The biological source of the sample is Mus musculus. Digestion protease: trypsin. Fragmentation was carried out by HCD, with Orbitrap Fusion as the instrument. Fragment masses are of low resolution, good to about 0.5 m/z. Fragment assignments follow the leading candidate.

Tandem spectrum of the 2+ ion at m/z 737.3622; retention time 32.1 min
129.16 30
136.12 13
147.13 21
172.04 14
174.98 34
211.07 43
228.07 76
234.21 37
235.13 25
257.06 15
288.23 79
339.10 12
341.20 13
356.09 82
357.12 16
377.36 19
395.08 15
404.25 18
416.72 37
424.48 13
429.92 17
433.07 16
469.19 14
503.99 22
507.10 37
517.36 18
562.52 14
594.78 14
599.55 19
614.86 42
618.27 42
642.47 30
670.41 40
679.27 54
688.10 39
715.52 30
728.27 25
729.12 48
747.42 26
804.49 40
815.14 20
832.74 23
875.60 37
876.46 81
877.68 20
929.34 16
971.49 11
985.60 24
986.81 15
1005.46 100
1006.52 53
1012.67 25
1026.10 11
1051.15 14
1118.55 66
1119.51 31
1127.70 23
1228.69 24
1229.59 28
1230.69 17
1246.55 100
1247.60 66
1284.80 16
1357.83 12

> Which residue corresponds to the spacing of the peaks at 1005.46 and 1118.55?
The interval measures 113.09 and matches leucine or isoleucine (L/I), residue mass 113.08.

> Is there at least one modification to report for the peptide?
Negative.

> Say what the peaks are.
- y1, 174.98
- b2-NH3, 211.07
- b2, 228.07
- y2, 288.23
- b3-NH3, 339.10
- b3, 356.09
- b3 isotope, 357.12
- b4, 469.19
- y4, 503.99
- y5, 618.27
- y11++, 688.10
- p-H2O++, 728.27
- y6, 747.42
- y7, 876.46
- y8, 1005.46
- y8 isotope, 1006.52
- y9, 1118.55
- y9 isotope, 1119.51
- y10-NH3, 1229.59
- y10-NH3 isotope, 1230.69
- y10, 1246.55
- y10 isotope, 1247.60

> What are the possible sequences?
  VQQLEEENTDLR (99%)